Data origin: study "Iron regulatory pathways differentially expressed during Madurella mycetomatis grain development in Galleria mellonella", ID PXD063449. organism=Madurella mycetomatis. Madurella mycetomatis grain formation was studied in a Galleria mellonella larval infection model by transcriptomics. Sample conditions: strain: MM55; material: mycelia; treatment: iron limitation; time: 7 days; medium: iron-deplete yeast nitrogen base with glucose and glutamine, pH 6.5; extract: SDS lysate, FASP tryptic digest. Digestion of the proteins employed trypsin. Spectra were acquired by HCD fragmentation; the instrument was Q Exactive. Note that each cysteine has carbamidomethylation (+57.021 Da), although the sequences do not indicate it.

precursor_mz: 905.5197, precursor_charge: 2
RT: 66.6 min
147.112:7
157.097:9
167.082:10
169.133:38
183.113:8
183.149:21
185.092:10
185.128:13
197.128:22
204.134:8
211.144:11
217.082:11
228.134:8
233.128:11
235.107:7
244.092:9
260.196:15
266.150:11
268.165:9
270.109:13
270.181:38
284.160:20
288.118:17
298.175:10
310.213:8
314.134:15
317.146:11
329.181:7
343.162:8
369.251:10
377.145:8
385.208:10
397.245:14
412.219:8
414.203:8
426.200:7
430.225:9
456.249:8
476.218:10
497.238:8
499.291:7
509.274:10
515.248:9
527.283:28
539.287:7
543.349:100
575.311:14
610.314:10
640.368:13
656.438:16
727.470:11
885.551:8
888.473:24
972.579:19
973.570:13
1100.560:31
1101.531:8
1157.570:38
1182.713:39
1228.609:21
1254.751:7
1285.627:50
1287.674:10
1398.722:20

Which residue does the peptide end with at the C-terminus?
The residue is lysine (K).

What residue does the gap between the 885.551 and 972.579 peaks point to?
A difference of 87.028 is observed; it matches serine (S), residue mass 87.032.

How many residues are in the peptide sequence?
Peptide length = 19 residues.

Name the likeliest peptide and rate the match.
GVIATDAPISSAALPSVLK [almost certain, 99%]

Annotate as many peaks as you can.
y1 147.112, b2 157.097, y2 260.196, PSV-H2O internal 266.150, ATD-H2O internal 270.109, b3 270.181, PSV internal 284.160, ATD internal 288.118, PIS internal 298.175, SSAA internal 317.146, PISS internal 385.208, LPSV internal 397.245, PISSAA internal 527.283, b6-H2O 539.287, y5 543.349, b7-H2O 610.314, y6 656.438, y7 727.470, y9 885.551, y10 972.579, y12 1182.713

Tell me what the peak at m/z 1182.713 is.
The signal at m/z 1182.713 is annotated y12: the last 12 residues (PISSAALPSVLK), charge 1+.

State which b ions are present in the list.
b2 and b3.

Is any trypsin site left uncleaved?
Zero.